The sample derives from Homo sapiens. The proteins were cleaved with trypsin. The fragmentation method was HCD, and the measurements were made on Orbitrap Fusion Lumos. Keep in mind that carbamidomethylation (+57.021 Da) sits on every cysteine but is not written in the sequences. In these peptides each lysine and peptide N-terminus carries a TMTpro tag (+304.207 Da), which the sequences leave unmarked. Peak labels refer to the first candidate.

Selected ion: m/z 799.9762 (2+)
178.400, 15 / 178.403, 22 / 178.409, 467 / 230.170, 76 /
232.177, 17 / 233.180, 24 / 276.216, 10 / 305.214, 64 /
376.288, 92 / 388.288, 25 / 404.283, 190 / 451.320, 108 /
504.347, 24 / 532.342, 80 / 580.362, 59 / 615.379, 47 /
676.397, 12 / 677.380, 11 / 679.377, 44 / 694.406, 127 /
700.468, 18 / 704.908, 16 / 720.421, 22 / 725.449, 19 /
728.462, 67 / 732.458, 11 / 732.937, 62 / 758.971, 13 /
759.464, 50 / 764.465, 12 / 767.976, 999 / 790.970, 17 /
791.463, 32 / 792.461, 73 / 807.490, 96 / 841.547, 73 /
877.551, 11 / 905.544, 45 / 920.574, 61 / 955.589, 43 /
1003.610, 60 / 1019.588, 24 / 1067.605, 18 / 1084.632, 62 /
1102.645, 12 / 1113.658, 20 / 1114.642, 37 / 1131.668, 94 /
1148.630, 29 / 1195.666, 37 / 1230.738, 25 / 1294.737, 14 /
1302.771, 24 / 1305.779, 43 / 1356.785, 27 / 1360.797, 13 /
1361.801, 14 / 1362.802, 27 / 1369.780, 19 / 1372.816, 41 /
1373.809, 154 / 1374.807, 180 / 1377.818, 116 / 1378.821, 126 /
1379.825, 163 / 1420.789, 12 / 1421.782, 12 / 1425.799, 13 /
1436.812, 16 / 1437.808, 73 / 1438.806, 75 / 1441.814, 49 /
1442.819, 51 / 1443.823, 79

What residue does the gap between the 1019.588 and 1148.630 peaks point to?
The gap equals 129.042 and corresponds to glutamate (E), which has a residue mass of 129.043.

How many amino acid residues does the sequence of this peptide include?
The peptide has 8 residues.

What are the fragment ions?
y1 +K 451.320, y2 +E 580.362, y3 +N 694.406, y4 +L 807.490, y5 +L 920.574, y6 +M(ox) 1067.605, y7 +Q 1195.666, b1 +V 404.283, b2 +Q 532.342, b3 +M(ox) 679.377, b4 +L 792.461, b5 +L 905.544, b6 +N 1019.588, b7 +E 1148.630, y3-H2O 676.397, y3-NH3 677.380, y6-CH4SO 1003.610, y7-CH4SO 1131.668, b3-CH4SO 615.379, b4-CH4SO 728.462, b5-CH4SO 841.547, b6-CH4SO 955.589, b7-CH4SO 1084.632, a1 376.288, a2 504.347, a4 764.465, a5 877.551, precursor-CH4SO++ 767.976, precursor-H2O++ 790.970, precursor-NH3++ 791.463, tag ion 305.214

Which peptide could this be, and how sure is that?
VQM(ox)LLNEK
Est. probability: 0.99

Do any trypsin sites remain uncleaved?
There are none.

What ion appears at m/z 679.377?
Peak at m/z 679.377, assigned b3: the first 3 residues (VQM), charge 1+.

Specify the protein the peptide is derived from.
Multiple inositol polyphosphate phosphatase 1 (MINPP1, Q9UNW1), residues 434 to 441.